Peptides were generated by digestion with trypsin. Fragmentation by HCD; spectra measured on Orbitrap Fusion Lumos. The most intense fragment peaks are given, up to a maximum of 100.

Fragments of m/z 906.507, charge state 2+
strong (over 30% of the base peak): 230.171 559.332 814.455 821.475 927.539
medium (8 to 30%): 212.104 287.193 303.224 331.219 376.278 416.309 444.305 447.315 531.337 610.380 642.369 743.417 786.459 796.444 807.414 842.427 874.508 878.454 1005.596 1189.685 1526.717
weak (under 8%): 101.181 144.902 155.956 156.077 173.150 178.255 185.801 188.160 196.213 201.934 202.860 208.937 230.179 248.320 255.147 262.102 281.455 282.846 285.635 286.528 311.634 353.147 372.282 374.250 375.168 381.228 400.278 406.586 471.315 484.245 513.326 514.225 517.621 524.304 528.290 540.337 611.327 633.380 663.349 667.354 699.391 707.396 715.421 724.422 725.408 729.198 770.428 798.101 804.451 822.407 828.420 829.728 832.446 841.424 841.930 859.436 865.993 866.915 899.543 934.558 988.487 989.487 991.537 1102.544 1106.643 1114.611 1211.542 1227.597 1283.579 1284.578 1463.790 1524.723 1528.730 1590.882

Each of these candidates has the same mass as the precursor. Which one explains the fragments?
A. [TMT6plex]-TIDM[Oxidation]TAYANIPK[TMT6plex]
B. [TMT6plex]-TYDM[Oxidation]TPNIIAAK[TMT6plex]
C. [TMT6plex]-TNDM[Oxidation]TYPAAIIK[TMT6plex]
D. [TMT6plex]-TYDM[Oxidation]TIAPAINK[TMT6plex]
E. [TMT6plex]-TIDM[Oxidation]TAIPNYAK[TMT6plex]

Candidate E: [TMT6plex]-TIDM[Oxidation]TAIPNYAK[TMT6plex]. b and y ions matched in the spectrum: 9 for A, 3 for B, 2 for C, 2 for D and 14 for E.

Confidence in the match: 0.99
Peak annotations: y1 at 376.278, y2 at 447.315, y3 at 610.380, y4 at 724.422, y5 at 821.475, y6 at 934.558, y7 at 1005.596, y8 at 1106.643, b1 at 331.219, b2 at 444.305, b3 at 559.332, b5 at 807.414, b6 at 878.454, b7 at 991.537, y4-NH3 at 707.396, y5-NH3 at 804.451, y9-CH4SO at 1189.685, y11-H2O at 1463.790, b4-CH4SO at 642.369, b5-CH4SO at 743.417, b6-CH4SO at 814.455, b7-CH4SO at 927.539, a1 at 303.224, a2 at 416.309, a3 at 531.337, precursor-CH4SO++ at 874.508, int(PNY) at 375.168, whole tag at 230.171